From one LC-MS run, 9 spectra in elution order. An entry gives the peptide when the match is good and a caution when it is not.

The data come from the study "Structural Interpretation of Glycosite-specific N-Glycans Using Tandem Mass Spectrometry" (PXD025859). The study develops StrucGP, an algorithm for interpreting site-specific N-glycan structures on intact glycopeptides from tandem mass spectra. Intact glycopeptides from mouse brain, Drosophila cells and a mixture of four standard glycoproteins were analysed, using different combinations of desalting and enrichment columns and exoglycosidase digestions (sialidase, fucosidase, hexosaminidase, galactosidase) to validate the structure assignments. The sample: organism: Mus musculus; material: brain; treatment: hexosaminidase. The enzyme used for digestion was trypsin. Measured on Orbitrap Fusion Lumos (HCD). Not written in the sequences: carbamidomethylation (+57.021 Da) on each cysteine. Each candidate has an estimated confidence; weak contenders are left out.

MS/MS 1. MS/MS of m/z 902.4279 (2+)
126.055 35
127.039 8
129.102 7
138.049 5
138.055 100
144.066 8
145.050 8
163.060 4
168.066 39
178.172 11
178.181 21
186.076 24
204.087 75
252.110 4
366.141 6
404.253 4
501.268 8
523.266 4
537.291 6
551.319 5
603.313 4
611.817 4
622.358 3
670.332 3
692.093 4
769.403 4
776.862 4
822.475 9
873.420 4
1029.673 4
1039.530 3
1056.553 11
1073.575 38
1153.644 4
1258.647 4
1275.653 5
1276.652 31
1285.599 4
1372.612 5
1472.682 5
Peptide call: N[Glycan:HexNAc2Hex2]HSLAFVGTK
Confidence: highly likely
Chemical formula: C76H122N16O34; Precursor mass error: +5.7 ppm; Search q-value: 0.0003
Labelled peaks:
126.055 35 unknown
127.039 8 unknown
129.102 7 y1-H2O
138.049 5 unknown
138.055 100 HexNAc fragment oxonium
144.066 8 HexNAc fragment oxonium
145.050 8 unknown
163.060 4 unknown
168.066 39 HexNAc-2H2O oxonium
178.172 11 unknown
178.181 21 unknown
186.076 24 HexNAc-H2O oxonium
204.087 75 HexNAc oxonium
252.110 4 b2
366.141 6 HexHexNAc oxonium
404.253 4 y4
501.268 8 unknown
523.266 4 b5
537.291 6 Y0²⁺
551.319 5 y5
603.313 4 unknown
611.817 4 unknown
622.358 3 y6
670.332 3 b6
692.093 4 unknown
769.403 4 b7
776.862 4 unknown
822.475 9 y8
873.420 4 unknown
1029.673 4 unknown
1039.530 3 unknown
1056.553 11 unknown
1073.575 38 Y0
1153.644 4 unknown
1258.647 4 unknown
1275.653 5 unknown
1276.652 31 Y1
1285.599 4 unknown
1372.612 5 unknown
1472.682 5 unknown

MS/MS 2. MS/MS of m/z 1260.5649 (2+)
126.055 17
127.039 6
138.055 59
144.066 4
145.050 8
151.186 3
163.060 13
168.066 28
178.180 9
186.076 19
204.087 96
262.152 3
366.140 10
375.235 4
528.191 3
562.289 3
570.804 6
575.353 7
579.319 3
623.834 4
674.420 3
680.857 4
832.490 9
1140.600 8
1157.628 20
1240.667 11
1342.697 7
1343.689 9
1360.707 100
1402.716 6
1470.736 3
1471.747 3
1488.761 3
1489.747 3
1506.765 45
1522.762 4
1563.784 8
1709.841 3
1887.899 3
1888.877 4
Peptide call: NPN[Glycan:HexNAc2Hex5Fuc1]GTVTVISR
Confidence: highly likely
Chemical formula: C100H170N18O56; Precursor mass error: +5.7 ppm; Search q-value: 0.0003
Labelled peaks:
126.055 17 unknown
127.039 6 unknown
138.055 59 HexNAc fragment oxonium
144.066 4 HexNAc fragment oxonium
145.050 8 unknown
151.186 3 unknown
163.060 13 unknown
168.066 28 HexNAc-2H2O oxonium
178.180 9 unknown
186.076 19 HexNAc-H2O oxonium
204.087 96 HexNAc oxonium
262.152 3 y2
366.140 10 HexHexNAc oxonium
375.235 4 y3
528.191 3 Hex2HexNAc oxonium
562.289 3 unknown
570.804 6 unknown
575.353 7 y5
579.319 3 Y0²⁺
623.834 4 unknown
674.420 3 y6
680.857 4 Y1²⁺
832.490 9 y8
1140.600 8 unknown
1157.628 20 Y0
1240.667 11 unknown
1342.697 7 unknown
1343.689 9 unknown
1360.707 100 Y1
1402.716 6 unknown
1470.736 3 unknown
1471.747 3 unknown
1488.761 3 unknown
1489.747 3 unknown
1506.765 45 Y1+Fuc
1522.762 4 unknown
1563.784 8 Y2
1709.841 3 Y2+Fuc
1887.899 3 Y4
1888.877 4 unknown

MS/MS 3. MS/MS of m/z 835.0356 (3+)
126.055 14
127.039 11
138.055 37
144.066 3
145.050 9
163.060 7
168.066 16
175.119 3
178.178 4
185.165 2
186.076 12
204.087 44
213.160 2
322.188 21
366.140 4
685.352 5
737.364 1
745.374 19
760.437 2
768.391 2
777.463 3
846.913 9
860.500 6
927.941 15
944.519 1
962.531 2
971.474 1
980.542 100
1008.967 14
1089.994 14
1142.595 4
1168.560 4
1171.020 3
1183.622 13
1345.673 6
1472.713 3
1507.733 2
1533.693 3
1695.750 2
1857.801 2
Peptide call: RN[Glycan:HexNAc2Hex5]ESHLIDFR
Confidence: highly likely
Chemical formula: C101H163N21O52; Precursor mass error: +3.7 ppm; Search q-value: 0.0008
Labelled peaks:
126.055 14 unknown
127.039 11 unknown
138.055 37 HexNAc fragment oxonium
144.066 3 HexNAc fragment oxonium
145.050 9 unknown
163.060 7 unknown
168.066 16 HexNAc-2H2O oxonium
175.119 3 y1
178.178 4 unknown
185.165 2 unknown
186.076 12 HexNAc-H2O oxonium
204.087 44 HexNAc oxonium
213.160 2 unknown
322.188 21 y2
366.140 4 HexHexNAc oxonium
685.352 5 unknown
737.364 1 b6
745.374 19 Y1²⁺
760.437 2 unknown
768.391 2 unknown
777.463 3 unknown
846.913 9 Y2²⁺
860.500 6 unknown
927.941 15 Y3²⁺
944.519 1 unknown
962.531 2 unknown
971.474 1 unknown
980.542 100 unknown
1008.967 14 Y4²⁺
1089.994 14 Y5²⁺
1142.595 4 unknown
1168.560 4 unknown
1171.020 3 unknown
1183.622 13 unknown
1345.673 6 unknown
1472.713 3 unknown
1507.733 2 unknown
1533.693 3 unknown
1695.750 2 unknown
1857.801 2 unknown

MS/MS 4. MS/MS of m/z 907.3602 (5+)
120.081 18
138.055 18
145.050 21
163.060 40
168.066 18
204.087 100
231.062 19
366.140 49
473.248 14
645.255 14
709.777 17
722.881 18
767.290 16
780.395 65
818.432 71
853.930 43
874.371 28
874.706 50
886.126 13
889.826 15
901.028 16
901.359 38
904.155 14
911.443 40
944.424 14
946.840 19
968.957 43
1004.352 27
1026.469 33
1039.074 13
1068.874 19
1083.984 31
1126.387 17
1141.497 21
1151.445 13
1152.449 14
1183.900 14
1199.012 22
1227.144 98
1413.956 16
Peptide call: no reliable match

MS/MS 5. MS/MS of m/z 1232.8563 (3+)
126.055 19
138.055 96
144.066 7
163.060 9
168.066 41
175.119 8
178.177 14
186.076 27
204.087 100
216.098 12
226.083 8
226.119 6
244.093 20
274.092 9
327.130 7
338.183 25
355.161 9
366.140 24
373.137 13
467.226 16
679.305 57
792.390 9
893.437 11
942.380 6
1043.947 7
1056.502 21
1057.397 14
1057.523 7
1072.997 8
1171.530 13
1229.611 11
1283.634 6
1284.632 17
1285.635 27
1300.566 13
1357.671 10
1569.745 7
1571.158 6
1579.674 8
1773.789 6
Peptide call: none found

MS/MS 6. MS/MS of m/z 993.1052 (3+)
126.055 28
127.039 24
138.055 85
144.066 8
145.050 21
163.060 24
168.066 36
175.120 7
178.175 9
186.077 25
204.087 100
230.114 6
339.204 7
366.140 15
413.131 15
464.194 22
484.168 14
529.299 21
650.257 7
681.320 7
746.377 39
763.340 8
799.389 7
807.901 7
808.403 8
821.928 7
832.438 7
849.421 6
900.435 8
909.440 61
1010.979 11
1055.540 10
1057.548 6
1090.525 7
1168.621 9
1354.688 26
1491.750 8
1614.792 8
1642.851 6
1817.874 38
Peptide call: YYHGELSYLNVTR with an N-glycan of about 1363 Da, composition not settled
Confidence: highly likely
Labelled peaks:
126.055 28 unknown
127.039 24 unknown
138.055 85 HexNAc fragment oxonium
144.066 8 HexNAc fragment oxonium
145.050 21 unknown
163.060 24 unknown
168.066 36 HexNAc-2H2O oxonium
175.120 7 y1
178.175 9 unknown
186.077 25 HexNAc-H2O oxonium
204.087 100 HexNAc oxonium
230.114 6 unknown
339.204 7 unknown
366.140 15 HexHexNAc oxonium
413.131 15 unknown
464.194 22 b3
484.168 14 unknown
529.299 21 unknown
650.257 7 b5
681.320 7 unknown
746.377 39 unknown
763.340 8 b6
799.389 7 unknown
807.901 7 Y0²⁺
808.403 8 Y0²⁺ isotope
821.928 7 unknown
832.438 7 unknown
849.421 6 unknown
900.435 8 unknown
909.440 61 Y1²⁺
1010.979 11 Y2²⁺
1055.540 10 unknown
1057.548 6 unknown
1090.525 7 unknown
1168.621 9 unknown
1354.688 26 unknown
1491.750 8 unknown
1614.792 8 Y0
1642.851 6 unknown
1817.874 38 Y1

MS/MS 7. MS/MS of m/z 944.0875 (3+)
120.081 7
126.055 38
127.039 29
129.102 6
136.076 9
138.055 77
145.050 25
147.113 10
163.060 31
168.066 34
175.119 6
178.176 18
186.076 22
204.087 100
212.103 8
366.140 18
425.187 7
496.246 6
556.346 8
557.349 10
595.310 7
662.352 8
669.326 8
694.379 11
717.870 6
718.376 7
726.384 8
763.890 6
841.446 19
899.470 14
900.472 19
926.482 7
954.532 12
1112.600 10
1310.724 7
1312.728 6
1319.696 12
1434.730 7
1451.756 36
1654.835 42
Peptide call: AGPN[Glycan:HexNAc2Hex6]GTLFVVDAYK
Confidence: highly likely
Chemical formula: C119H188N18O60; Precursor mass error: +6.8 ppm; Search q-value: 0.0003
Labelled peaks:
120.081 7 Imm-F
126.055 38 unknown
127.039 29 unknown
129.102 6 y1-H2O
136.076 9 Imm-Y
138.055 77 HexNAc fragment oxonium
145.050 25 unknown
147.113 10 y1
163.060 31 unknown
168.066 34 HexNAc-2H2O oxonium
175.119 6 unknown
178.176 18 unknown
186.076 22 HexNAc-H2O oxonium
204.087 100 HexNAc oxonium
212.103 8 internal PN
366.140 18 HexHexNAc oxonium
425.187 7 unknown
496.246 6 y4
556.346 8 unknown
557.349 10 unknown
595.310 7 y5
662.352 8 y12²⁺
669.326 8 unknown
694.379 11 y6
717.870 6 unknown
718.376 7 unknown
726.384 8 Y0²⁺
763.890 6 unknown
841.446 19 y7
899.470 14 unknown
900.472 19 unknown
926.482 7 unknown
954.532 12 y8
1112.600 10 y10
1310.724 7 unknown
1312.728 6 unknown
1319.696 12 unknown
1434.730 7 unknown
1451.756 36 Y0
1654.835 42 Y1

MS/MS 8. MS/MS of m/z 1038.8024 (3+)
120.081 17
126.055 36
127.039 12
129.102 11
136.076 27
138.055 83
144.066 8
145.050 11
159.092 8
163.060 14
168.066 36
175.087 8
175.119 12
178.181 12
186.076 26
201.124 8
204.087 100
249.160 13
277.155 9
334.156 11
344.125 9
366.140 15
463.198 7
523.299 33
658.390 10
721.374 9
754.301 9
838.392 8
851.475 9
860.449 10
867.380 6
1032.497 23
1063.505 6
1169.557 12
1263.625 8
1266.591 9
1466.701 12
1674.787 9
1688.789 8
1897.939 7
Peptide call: not identified

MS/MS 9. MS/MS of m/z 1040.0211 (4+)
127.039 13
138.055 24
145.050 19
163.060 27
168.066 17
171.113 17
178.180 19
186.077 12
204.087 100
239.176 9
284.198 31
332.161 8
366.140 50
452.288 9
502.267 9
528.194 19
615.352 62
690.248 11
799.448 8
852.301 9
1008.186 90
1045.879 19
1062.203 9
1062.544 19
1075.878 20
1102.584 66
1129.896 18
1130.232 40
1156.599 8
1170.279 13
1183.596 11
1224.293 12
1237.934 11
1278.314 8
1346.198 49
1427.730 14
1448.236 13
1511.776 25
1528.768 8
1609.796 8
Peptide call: unknown